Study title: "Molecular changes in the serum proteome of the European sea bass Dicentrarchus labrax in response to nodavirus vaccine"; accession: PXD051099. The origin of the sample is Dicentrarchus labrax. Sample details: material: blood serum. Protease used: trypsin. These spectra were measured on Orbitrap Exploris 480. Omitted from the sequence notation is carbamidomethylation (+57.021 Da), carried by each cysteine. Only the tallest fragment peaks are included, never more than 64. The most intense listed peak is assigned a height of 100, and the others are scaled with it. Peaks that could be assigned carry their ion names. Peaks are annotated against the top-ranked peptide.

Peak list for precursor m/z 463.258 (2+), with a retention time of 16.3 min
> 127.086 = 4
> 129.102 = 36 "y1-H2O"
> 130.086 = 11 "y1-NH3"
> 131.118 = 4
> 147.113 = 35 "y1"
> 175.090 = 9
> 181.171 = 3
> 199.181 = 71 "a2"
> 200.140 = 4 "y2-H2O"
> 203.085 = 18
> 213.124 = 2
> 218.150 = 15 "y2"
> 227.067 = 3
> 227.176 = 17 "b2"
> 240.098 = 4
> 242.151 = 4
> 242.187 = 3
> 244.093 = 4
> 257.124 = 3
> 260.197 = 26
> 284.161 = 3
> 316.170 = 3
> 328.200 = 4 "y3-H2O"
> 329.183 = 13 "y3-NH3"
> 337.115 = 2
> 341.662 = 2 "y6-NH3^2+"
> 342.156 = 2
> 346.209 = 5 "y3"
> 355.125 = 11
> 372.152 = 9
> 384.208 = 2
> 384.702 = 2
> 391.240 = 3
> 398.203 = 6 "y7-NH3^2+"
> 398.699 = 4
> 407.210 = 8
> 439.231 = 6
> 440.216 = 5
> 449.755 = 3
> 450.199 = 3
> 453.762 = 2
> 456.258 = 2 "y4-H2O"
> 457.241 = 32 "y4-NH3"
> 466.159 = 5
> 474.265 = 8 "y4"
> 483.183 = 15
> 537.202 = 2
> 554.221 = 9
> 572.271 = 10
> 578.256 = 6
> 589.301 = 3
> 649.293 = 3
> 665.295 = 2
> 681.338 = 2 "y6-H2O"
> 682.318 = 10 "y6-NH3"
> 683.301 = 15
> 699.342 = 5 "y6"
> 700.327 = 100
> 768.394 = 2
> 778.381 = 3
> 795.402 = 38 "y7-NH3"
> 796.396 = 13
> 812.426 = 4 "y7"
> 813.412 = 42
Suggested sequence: ILQD[Dehydrated]QQAK
Posterior probability: 0.65
Observed mass: 924.501 Da